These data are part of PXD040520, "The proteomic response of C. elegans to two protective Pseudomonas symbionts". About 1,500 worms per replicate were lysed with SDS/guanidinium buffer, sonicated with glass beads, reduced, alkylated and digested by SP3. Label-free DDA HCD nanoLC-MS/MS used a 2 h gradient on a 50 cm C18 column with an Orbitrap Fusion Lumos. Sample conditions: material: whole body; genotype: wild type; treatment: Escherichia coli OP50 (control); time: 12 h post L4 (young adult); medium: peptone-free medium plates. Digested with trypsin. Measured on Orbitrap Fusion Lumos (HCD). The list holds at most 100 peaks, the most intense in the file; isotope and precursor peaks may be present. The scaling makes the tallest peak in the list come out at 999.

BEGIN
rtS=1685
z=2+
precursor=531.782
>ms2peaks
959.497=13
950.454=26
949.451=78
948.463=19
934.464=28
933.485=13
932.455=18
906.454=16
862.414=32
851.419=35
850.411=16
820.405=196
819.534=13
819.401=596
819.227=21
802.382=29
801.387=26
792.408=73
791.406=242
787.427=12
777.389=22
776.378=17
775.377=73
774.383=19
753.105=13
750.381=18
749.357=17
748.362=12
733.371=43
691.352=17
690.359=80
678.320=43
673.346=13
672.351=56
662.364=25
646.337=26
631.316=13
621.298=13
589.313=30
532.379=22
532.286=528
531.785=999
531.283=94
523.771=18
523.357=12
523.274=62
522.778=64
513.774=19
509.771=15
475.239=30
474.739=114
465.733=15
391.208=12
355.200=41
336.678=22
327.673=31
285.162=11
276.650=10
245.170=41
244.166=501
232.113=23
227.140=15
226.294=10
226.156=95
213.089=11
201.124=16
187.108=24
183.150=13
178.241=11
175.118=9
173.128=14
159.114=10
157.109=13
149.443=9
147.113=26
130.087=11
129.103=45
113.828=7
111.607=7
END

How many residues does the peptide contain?
9 residues in total.

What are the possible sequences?
1. RFSPTTEPK (almost certain)

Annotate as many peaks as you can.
[(531.785, "precursor 2+"), (819.401, "b7"), (532.286, "precursor 2+ 13C"), (244.166, "y2"), (791.406, "a7"), (820.405, "b7 13C"), (226.156, "y2-H2O"), (690.359, "b6"), (792.408, "a7 13C"), (522.778, "precursor-H2O 2+"), (672.351, "y6"), (129.103, "y1-H2O"), (245.170, "y2 13C"), (355.200, "y3-H2O"), (327.673, "y6-H2O 2+"), (589.313, "b5"), (802.382, "b7-NH3"), (147.113, "y1"), (801.387, "b7-H2O"), (662.364, "a6"), (336.678, "y6 2+"), (906.454, "y8"), (227.140, "y2-NH3"), (391.208, "b3"), (130.087, "y1-NH3")]

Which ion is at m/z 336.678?
The ion observed at m/z 336.678 is y6 2+. It represents the last 6 residues (PTTEPK), charge 2+.